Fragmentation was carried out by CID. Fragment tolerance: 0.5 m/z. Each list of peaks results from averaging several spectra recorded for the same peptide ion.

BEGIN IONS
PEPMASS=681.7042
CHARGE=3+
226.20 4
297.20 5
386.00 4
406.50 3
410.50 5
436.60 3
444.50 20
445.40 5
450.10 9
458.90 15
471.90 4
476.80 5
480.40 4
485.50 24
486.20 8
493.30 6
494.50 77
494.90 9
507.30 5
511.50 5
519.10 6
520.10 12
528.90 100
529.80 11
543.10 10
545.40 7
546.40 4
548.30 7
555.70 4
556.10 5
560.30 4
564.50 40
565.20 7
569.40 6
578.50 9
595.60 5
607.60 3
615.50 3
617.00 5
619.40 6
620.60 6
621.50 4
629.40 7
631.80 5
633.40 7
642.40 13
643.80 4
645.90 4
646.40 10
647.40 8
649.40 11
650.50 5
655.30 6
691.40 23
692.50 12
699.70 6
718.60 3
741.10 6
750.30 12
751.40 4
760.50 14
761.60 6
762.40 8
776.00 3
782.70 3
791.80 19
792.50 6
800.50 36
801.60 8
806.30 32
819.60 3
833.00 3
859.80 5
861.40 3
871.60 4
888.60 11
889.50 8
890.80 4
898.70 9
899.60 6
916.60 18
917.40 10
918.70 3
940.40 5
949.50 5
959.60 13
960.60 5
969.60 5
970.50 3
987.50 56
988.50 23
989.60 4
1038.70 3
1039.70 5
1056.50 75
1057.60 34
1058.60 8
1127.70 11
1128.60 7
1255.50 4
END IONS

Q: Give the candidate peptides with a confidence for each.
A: APRPAPTPQAPAQNTTPVTK
Probability correct: 99%

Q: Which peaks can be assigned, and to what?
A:
ion	m/z
y4	444.50
y4 M+1	445.40
b9++	458.90
b10-H2O++	485.50
b5	493.30
b10++	494.50
y10-H2O++	520.10
y10++	528.90
b11++	543.10
y5	545.40
y11++	564.50
b12++	578.50
y6-NH3	629.40
b13++	642.40
y6	646.40
b7	691.40
b7 M+1	692.50
b15++	750.30
y7	760.50
y7 M+1	761.60
y15++	776.00
b16++	800.50
y8	888.60
b18++	898.70
b9	916.60
b9 M+1	917.40
y9	959.60
y9 M+1	960.60
b10-H2O	969.60
b10-H2O M+1	970.50
b10	987.50
b10 M+1	988.50
y10	1056.50
y10 M+1	1057.60
y11	1127.70
y11 M+1	1128.60

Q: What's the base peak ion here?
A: The peak at m/z 528.90 belongs to y10++, i.e. the last 10 residues (PAQNTTPVTK), charge 2+.